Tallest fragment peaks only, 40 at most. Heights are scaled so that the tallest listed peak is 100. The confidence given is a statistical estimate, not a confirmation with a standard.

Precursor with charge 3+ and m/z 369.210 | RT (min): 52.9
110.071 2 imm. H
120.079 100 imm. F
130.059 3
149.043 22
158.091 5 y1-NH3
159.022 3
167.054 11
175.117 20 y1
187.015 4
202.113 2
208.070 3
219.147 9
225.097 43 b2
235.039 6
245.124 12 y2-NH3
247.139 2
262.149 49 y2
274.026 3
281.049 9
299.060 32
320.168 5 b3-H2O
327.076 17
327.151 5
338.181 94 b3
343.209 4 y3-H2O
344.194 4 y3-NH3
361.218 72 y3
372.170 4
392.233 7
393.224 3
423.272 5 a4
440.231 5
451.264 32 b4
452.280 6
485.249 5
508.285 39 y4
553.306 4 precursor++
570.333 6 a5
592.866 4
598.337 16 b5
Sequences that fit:
1. SHLLFFVSR (prob. 99%)
Molecular formula: C53H80N14O12 | Theoretical neutral mass: 1104.6080 Da | Bond coverage: 7 of 8 | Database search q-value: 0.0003 | Protein match: Protein disulfide-isomerase (Pdi, P54399) | Protein's organism: Drosophila melanogaster | Measured neutral mass: 1104.608 Da | Order not fixed by the main ion series: S1-H2

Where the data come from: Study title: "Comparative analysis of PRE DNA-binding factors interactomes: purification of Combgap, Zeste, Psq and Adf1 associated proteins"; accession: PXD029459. The sample originates from Drosophila melanogaster. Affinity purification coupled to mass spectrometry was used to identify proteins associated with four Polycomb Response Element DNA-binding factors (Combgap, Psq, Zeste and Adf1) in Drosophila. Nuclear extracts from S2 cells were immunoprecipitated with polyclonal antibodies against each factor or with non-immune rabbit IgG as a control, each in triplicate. Conditions of this sample: strain: S2 cells; material: nuclear extract; extract: immunoprecipitation eluate. Protein digestion was performed with trypsin. Recorded on Orbitrap Fusion Lumos.